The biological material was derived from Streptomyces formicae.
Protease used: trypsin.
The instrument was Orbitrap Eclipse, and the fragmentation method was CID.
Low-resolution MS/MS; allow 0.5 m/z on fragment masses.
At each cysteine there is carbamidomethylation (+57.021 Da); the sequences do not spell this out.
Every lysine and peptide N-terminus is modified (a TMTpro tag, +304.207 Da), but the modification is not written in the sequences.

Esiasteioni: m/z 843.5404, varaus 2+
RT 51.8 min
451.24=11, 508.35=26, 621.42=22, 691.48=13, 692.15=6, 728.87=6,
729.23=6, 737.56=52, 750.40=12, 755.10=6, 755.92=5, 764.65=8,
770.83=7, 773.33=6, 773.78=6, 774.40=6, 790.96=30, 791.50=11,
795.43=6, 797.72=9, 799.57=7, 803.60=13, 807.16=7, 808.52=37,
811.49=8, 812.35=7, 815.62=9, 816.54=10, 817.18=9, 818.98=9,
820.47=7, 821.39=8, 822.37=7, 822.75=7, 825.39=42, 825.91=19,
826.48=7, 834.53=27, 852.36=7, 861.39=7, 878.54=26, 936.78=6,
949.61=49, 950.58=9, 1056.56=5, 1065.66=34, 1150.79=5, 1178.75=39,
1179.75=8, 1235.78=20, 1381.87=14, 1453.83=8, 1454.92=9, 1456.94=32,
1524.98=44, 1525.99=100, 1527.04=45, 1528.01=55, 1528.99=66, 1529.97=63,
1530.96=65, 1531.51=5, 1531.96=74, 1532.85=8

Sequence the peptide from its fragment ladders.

The uncharged mass of the precursor at m/z 843.5404 (2+) is 1685.066 Da.

y ladder as read from the C-terminus, with water plus a proton (19.018) as the base:
y1 451.24: +432.22 = K(+304.21)
y2 508.35: +57.11 = G
y3 621.42: +113.07 = L/I
y4 750.40: +128.98 = E
y5 821.39: +70.99 = A
y6 878.54: +57.15 = G
y7 949.61: +71.07 = A
Subtracting the last y ion from MH+: 736.46 = K(+304.21) with the terminal +304.21

b ions read from the N-terminal end; the starting point is a proton (1.007):
b1 737.56: +736.55 = K(+304.21) with the terminal +304.21
b2 808.52: +70.96 = A
b? 936.78: +128.26 = a mass that would fit Q, or A + G
b? 1065.66: +128.88 = E
b? 1178.75: +113.09 = L/I
b? 1235.78: +57.03 = G
Between the last b ion and the whole peptide (MH+ - H2O): 432.28 = K(+304.21)

Matched peptide: KAGAELGK. Calculated mass: 1685.066 Da. The mass differences alone cannot distinguish L from I.

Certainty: confident
What each peak is: {"y1+": 451.24, "y2+": 508.35, "y3+": 621.42, "b1+": 737.56, "y4+": 750.40, "b2-NH3+": 791.50, "y5-H2O+": 803.60, "b2+": 808.52, "y5+": 821.39, "precursor-H2O++": 834.53, "y6+": 878.54, "b4+": 936.78, "y7+": 949.61, "y7+ isotope": 950.58, "b5+": 1065.66, "a6+": 1150.79, "b6+": 1178.75, "b6+ isotope": 1179.75, "b7+": 1235.78}